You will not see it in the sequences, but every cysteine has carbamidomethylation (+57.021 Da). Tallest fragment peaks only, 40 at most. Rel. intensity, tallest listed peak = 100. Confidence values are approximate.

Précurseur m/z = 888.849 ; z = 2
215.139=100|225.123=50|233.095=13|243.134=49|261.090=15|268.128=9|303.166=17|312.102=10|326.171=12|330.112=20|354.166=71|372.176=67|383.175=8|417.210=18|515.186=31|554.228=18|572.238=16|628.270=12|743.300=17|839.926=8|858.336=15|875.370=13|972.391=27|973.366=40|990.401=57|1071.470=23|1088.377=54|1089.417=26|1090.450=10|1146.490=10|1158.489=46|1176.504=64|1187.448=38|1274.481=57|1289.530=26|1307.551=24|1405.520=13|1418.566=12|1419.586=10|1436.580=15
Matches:
1. EIEMSVDDDDINSS[Phospho]K (medium, 80%)
2. EIEMSVDDDDINS[Phospho]SK (very low, 20%)
The fragments leave the site open.
Taxon: Homo sapiens
Neutral mass: 1775.683 Da
Fragment ions (best match): a2 (215.139) | b2-H2O (225.123) | EM-CO internal (233.095) | b2 (243.134) | EM internal (261.090) | y3-H3PO4 (303.166) | b3-H2O (354.166) | b3 (372.176) | y4-H3PO4 (417.210) | y4 (515.186) | b5-H2O (572.238) | y5 (628.270) | y6 (743.300) | y8-H3PO4 (875.370) | y9-H3PO4 (990.401) | y9 (1088.377) | y11-H3PO4 (1176.504) | y10 (1187.448) | y11 (1274.481) | y12-H3PO4 (1307.551) | y12 (1405.520) | y13-H3PO4 (1436.580)

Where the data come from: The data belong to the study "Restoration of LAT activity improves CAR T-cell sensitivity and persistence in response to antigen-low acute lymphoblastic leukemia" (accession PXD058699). Taxonomy: Homo sapiens. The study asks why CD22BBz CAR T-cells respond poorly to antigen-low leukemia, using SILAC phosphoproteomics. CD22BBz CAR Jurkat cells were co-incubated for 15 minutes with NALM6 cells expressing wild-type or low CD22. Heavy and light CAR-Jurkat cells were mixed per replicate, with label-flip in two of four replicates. Peptides were produced with trypsin as the protease. Data acquired on Q Exactive HF-X. Note that fragments of known charge are reported as if singly charged.